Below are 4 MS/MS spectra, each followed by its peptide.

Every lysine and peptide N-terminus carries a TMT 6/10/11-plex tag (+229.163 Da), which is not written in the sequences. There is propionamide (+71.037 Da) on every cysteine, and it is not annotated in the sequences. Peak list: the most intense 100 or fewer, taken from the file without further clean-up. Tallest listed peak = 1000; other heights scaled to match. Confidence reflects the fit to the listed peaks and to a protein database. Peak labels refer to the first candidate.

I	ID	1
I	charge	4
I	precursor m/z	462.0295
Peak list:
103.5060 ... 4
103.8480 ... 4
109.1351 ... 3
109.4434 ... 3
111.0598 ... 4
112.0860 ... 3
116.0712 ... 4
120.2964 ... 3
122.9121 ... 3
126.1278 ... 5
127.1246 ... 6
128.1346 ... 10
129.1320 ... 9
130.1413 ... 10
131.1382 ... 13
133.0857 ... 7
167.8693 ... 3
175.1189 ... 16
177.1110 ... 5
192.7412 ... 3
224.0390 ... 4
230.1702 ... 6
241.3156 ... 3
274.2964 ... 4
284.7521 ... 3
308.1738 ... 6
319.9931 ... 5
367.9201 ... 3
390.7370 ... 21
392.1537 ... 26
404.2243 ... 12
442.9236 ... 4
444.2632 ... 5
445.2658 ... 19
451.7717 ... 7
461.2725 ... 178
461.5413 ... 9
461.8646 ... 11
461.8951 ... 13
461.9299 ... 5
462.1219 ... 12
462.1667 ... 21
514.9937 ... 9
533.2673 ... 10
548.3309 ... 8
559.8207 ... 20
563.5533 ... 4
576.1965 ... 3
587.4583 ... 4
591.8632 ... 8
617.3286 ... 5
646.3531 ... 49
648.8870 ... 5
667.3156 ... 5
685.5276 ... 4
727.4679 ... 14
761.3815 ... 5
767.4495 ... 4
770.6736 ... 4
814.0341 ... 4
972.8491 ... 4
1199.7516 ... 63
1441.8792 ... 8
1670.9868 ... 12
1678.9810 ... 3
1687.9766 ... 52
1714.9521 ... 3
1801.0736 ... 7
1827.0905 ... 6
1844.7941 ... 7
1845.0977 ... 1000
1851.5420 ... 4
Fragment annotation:
imm. R-NH3: 112.0860
reporter: 126.1278
reporter: 127.1246
reporter: 128.1346
reporter: 129.1320
reporter: 130.1413
reporter: 131.1382
y1: 175.1189
cleaved tag: 230.1702
y3: 404.2243
y4: 533.2673
y7++: 559.8207
b6-NH3++: 591.8632
y8++: 617.3286
y5: 646.3531
b4: 727.4679
y6: 761.3815
b6: 1199.7516
b8: 1441.8792
b10: 1670.9868
prec: 1845.0977
Putative IDs: {"LRLDKDLETQR": "strong"}

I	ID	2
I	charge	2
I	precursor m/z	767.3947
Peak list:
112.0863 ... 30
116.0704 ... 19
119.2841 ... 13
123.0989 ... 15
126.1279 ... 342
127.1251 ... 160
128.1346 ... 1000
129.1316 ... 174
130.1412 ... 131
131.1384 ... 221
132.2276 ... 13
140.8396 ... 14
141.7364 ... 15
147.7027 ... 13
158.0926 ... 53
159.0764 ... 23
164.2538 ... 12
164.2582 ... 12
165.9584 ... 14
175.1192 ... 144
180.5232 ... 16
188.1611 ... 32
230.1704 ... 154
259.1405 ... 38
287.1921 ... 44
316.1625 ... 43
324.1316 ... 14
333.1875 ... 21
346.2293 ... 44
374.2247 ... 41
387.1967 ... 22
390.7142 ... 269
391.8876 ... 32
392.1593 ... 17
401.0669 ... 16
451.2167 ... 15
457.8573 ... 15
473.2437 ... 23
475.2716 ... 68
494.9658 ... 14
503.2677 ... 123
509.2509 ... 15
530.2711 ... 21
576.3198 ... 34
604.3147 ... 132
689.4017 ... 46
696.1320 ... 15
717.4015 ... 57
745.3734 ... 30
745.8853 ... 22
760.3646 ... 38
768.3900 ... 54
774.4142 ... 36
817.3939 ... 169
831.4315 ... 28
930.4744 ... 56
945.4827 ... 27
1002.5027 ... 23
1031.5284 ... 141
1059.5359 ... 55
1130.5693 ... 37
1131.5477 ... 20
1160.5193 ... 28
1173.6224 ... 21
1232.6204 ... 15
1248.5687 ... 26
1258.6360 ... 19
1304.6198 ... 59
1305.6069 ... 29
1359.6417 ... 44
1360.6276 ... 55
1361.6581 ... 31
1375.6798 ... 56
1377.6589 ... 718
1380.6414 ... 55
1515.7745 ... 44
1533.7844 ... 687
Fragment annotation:
imm. R-NH3: 112.0863
reporter: 126.1279
reporter: 127.1251
reporter: 128.1346
reporter: 129.1316
reporter: 130.1412
reporter: 131.1384
y1-NH3: 158.0926
y1: 175.1192
cleaved tag: 230.1704
y2-NH3: 259.1405
b1: 287.1921
y3-NH3: 316.1625
y3: 333.1875
a2: 346.2293
b2: 374.2247
y4-NH3: 387.1967
y5: 475.2716
b3: 503.2677
a4: 576.3198
b4: 604.3147
a5: 689.4017
b5: 717.4015
y10: 760.3646
b6: 774.4142
y11: 817.3939
b7: 831.4315
y12: 930.4744
b9: 945.4827
b10: 1002.5027
y13: 1031.5284
b11: 1059.5359
b12: 1130.5693
b14: 1258.6360
prec: 1533.7844
Putative IDs: {"GSETLGGGGGGAAGTR": "very strong"}

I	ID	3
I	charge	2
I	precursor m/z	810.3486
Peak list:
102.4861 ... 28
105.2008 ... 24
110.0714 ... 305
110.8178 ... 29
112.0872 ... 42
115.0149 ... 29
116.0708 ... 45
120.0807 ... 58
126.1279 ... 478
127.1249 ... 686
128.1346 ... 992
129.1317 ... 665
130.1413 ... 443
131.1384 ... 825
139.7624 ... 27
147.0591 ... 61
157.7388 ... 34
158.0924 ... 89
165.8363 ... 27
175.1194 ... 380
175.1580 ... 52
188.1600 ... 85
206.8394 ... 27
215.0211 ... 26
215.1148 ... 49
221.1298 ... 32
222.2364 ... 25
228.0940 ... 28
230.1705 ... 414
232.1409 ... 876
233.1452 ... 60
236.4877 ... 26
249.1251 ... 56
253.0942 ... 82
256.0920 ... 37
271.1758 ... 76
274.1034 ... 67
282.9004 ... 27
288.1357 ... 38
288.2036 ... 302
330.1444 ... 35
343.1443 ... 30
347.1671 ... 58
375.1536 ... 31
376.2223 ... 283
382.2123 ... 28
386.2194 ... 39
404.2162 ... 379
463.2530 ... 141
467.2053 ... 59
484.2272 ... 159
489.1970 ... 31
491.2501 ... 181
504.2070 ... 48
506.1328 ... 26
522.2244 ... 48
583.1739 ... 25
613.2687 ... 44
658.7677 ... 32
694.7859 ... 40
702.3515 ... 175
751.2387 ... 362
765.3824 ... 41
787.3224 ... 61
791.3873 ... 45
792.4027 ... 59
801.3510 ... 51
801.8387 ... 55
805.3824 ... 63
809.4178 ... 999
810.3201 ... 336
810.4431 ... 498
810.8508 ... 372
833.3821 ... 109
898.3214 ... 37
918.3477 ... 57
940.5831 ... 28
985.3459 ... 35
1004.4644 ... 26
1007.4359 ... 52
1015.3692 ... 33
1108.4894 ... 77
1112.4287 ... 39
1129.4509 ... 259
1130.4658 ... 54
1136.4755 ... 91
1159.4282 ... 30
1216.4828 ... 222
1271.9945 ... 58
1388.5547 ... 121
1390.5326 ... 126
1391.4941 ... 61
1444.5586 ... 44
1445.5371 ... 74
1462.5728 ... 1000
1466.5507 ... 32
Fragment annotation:
imm. H: 110.0714
imm. R-NH3: 112.0872
reporter: 126.1279
reporter: 127.1249
reporter: 128.1346
reporter: 129.1317
reporter: 130.1413
reporter: 131.1384
y1-NH3: 158.0924
y1: 175.1194
y2-NH3: 215.1148
cleaved tag: 230.1705
y2: 232.1409
y2 13C: 233.1452
internal-HD: 253.0942
y3-NH3: 330.1444
internal-PNM: 343.1443
y3: 347.1671
a1: 376.2223
b1: 404.2162
a2: 463.2530
y4-NH3: 467.2053
y4: 484.2272
b2: 491.2501
y5: 613.2687
b9++: 694.7859
b4: 702.3515
y6: 787.3224
prec-H2O++: 801.3510
prec-NH3++: 801.8387
b5: 833.3821
y7: 918.3477
b6: 1007.4359
y8-NH3: 1015.3692
y9-NH3: 1112.4287
y9: 1129.4509
b7: 1136.4755
y10: 1216.4828
b9: 1388.5547
Putative IDs: {"CSPNMCEHDGR": "very strong"}

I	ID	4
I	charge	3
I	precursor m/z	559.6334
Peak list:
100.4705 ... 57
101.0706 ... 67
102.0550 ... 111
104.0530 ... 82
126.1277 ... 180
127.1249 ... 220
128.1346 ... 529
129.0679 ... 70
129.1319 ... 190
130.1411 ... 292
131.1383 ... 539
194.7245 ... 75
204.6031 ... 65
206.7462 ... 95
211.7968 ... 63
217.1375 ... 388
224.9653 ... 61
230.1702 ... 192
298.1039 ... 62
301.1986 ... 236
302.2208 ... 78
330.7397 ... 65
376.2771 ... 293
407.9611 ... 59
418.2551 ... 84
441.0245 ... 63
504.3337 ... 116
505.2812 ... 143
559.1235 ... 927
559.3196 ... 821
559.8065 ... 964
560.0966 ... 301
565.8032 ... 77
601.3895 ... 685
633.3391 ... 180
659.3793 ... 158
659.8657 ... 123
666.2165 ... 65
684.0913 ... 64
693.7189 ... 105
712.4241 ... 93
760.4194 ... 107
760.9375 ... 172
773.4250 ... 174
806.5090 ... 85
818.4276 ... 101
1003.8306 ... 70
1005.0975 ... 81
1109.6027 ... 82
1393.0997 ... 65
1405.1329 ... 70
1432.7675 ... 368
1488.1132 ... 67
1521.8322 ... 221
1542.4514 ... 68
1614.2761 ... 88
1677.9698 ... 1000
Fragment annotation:
imm. Q: 101.0706
imm. E: 102.0550
reporter: 126.1277
reporter: 127.1249
reporter: 128.1346
reporter: 129.1319
reporter: 130.1411
reporter: 131.1383
cleaved tag: 230.1702
y3++: 301.1986
y1: 376.2771
b2: 418.2551
y2: 504.3337
b3: 505.2812
y3: 601.3895
b4: 633.3391
y4-H2O: 712.4241
b6: 818.4276
Putative IDs: {"STSQQGEEPQK": "very strong"}

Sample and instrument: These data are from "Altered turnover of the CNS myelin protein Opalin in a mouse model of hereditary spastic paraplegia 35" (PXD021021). The sample was taken from Mus musculus. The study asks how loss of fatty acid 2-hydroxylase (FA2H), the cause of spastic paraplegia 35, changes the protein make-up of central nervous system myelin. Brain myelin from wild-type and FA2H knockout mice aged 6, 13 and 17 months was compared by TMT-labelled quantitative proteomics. Cleaved with trypsin. Instrument of acquisition: LTQ Orbitrap Velos. These are deconvoluted peaks, so an ion of higher charge, the precursor included, can appear at its 1+ m/z.